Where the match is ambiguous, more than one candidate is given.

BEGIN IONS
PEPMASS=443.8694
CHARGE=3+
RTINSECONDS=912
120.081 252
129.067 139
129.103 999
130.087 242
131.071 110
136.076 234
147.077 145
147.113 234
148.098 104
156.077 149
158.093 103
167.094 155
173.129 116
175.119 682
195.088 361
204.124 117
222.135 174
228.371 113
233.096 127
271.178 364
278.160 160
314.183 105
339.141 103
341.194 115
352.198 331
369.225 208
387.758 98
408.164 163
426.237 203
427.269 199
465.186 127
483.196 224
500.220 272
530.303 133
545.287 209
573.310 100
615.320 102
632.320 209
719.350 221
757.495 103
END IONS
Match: HGSGSGQSSGFGHK, very high, 99%
Precursor error: +0.4 ppm | Share of listed intensity explained: 45% | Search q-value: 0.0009 | Protein: Hornerin (HRNR, Q86YZ3) | Position in protein: 922-935 | Taxon: Homo sapiens | Measured neutral mass: 1328.586 Da
Fragment annotation:
mz,ion
120.081,F immonium
129.103,y1-H2O
130.087,y1-NH3
147.113,y1
167.094,a2
195.088,b2
233.096,b6-H2O²⁺
339.141,b4
341.194,y3
408.164,b5-H2O
465.186,b6-H2O
483.196,b6
545.287,y5
632.320,y6
719.350,y7

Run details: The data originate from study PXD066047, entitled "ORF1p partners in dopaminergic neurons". Species listed for the study: Homo sapiens and Mus musculus. The study identifies protein partners of endogenous LINE-1 ORF1p in differentiated dopaminergic neurons (human LUHMES and mouse MN9D) by immunoprecipitation with ORF1p antibodies versus rabbit IgG control, followed by quantitative LC-MS/MS. Conditions of this sample: material: differentiated dopaminergic neurons. The digest was prepared with trypsin. MS instrument: Orbitrap Exploris 480 | fragmentation: HCD.